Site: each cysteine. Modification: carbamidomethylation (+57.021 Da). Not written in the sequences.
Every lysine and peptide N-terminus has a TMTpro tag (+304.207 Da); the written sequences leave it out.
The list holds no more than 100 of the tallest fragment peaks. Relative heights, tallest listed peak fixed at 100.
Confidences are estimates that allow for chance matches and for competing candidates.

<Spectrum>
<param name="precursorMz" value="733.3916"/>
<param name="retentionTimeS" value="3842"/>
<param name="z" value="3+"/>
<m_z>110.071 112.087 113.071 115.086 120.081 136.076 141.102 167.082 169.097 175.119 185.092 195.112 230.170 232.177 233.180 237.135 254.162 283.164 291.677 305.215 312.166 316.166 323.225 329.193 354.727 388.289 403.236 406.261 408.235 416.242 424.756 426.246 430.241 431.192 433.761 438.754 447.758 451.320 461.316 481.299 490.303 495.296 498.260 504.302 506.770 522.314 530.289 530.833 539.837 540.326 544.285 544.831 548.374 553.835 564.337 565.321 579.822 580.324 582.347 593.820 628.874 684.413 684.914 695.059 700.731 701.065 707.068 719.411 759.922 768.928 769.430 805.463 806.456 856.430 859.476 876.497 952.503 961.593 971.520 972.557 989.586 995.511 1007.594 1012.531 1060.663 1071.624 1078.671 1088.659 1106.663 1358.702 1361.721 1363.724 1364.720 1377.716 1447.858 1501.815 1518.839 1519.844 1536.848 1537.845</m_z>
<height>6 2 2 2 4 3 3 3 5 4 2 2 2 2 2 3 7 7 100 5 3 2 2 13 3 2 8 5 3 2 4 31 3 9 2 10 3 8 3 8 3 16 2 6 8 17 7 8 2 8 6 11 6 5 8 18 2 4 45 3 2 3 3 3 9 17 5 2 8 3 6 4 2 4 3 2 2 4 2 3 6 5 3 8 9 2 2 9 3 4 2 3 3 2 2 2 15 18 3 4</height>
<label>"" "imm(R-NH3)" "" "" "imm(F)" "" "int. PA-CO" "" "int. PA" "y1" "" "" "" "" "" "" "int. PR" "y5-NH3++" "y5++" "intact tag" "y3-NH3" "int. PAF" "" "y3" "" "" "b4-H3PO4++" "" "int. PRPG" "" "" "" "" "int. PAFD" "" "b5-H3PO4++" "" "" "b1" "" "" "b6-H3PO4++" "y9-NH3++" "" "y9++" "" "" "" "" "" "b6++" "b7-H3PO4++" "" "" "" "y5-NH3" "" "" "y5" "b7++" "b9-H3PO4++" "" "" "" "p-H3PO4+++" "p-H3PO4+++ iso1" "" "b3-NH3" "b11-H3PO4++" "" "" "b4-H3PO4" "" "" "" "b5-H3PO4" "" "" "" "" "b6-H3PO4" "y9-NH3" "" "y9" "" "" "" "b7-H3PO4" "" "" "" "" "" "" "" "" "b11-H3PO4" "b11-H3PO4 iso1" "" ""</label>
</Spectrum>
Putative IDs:
1. RQFS[+79.9663]ALVPAFDPRPGR [almost certain]
Modified residues: phosphorylation on S4
Elemental formula: C90[13C]7H154N27[15N]2O27P
Mass error: +2.2 ppm
Intensity explained: 61%
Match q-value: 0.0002
Organism: Homo sapiens

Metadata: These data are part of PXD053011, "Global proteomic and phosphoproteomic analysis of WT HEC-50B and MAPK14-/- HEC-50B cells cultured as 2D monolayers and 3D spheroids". Sample origin: Homo sapiens. Protease used: trypsin. Note that the data were acquired on Orbitrap Exploris 480 with HCD fragmentation.